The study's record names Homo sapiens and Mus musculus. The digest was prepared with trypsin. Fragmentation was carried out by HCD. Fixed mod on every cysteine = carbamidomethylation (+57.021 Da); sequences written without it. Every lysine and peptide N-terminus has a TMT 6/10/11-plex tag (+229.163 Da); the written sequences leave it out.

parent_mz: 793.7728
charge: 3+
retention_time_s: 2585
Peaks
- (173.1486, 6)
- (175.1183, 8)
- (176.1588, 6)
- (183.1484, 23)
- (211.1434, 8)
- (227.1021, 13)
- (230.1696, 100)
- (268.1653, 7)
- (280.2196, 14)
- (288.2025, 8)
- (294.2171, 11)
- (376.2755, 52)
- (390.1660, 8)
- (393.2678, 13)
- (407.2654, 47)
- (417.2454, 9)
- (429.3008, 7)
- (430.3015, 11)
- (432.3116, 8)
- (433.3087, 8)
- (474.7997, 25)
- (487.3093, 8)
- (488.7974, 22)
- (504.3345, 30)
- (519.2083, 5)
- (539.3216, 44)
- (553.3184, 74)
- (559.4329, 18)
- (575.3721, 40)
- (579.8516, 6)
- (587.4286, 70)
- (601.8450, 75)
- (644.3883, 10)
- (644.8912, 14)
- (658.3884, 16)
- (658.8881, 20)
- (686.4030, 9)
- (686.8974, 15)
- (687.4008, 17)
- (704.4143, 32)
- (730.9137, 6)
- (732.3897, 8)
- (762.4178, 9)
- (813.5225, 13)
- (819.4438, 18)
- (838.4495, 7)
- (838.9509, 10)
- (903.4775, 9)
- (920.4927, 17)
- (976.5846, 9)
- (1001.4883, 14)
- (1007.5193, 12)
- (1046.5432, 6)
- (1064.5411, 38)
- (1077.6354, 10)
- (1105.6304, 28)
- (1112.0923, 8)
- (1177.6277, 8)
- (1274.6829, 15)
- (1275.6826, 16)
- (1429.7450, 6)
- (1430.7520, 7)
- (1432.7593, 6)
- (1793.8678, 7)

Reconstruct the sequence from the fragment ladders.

Precursor: m/z 793.7728; charge: 3+; neutral mass: 2378.297 Da.

Start at 19.018 (water plus a proton) and follow the y series from the C-terminus:
y1 376.2755: +357.2577 = K(+229.16)
y2 504.3345: +128.0590 = Q
y3 575.3721: +71.0376 = A
y4 704.4143: +129.0422 = E
y5 819.4438: +115.0295 = D
y6 920.4927: +101.0489 = T
y7 1007.5193: +87.0266 = S
y8 1064.5411: +57.0218 = G
y9 1177.6277: +113.0866 = L/I
y10 1274.6829: +97.0552 = P
Step from the last y ion to MH+: 1104.62 = residues left unassigned

b series, N-terminal end first, starting from the mass of a proton (1.007):
b1 587.4286: +586.4213 = K(+229.16) with the terminal +229.16
b3 813.5225: +226.0939 = a gap, perhaps E + P
b4 976.5846: +163.0621 = Y
b5 1105.6304: +129.0458 = E

From these steps alone: K(226.0939 Da)YEPLGSTDEAQK. Mass does not tell L from I, so L stands for either.

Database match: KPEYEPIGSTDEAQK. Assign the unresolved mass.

PE weighs 226.095, for the gap of 226.0939.
Whole peptide: calculated 2378.294 Da, measured 2378.297.

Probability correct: 0.99
Annotated peaks: PI-28 internal = 183.1484; PI internal = 211.1434; PE internal = 227.1021; whole tag = 230.1696; PIG internal = 268.1653; b1^2 = 294.2171; y1 = 376.2755; PEY internal = 390.1660; b3^2 = 407.2654; y2-17 = 487.3093; b4^2 = 488.7974; y2 = 504.3345; PEYE internal = 519.2083; b5^2 = 553.3184; a1 = 559.4329; y3 = 575.3721; b1 = 587.4286; b6^2 = 601.8450; b7^2 = 658.3884; b7^2 isotope = 658.8881; y4-18 = 686.4030; b8^2 = 686.8974; b8^2 isotope = 687.4008; y4 = 704.4143; b3 = 813.5225; y5 = 819.4438; b11^2 = 838.4495; b11^2 isotope = 838.9509; y6 = 920.4927; b4 = 976.5846; y7 = 1007.5193; y8 = 1064.5411; a5 = 1077.6354; b5 = 1105.6304; y9 = 1177.6277; y10 = 1274.6829; y10 isotope = 1275.6826